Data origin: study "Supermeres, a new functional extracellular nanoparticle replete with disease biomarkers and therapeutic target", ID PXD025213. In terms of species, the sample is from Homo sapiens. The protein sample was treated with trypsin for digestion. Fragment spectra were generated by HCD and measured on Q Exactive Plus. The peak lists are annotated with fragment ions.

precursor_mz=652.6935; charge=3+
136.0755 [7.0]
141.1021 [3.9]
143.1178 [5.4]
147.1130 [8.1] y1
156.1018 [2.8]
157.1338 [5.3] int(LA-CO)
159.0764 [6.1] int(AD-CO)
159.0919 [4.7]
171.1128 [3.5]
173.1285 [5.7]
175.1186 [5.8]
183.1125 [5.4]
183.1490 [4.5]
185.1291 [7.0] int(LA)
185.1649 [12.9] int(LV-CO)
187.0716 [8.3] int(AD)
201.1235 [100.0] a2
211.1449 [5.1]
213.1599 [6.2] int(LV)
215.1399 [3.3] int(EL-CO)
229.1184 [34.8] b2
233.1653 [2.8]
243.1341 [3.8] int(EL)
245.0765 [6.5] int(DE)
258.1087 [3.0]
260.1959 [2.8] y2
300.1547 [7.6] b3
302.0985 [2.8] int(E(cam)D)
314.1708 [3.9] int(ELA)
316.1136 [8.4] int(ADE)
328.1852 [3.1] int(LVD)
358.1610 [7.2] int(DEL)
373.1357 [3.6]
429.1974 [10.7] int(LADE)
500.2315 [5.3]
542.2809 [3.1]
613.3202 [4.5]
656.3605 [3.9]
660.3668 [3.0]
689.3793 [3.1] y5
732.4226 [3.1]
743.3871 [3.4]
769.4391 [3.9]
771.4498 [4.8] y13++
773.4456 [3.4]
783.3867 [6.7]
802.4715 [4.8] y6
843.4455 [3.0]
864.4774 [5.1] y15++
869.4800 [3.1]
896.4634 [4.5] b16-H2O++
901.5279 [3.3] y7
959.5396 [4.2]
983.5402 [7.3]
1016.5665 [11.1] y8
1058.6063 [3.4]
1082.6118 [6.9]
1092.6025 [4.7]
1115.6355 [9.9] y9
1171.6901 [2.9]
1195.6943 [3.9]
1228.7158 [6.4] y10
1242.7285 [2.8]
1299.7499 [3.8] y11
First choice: DLADELALVDVIE(cam)DKLK (tentative); alternatively DLADELALVDVIED(cam)KLK (doubtful)
These differ only in where the modification sits.
Precursor neutral mass: 1955.059 Da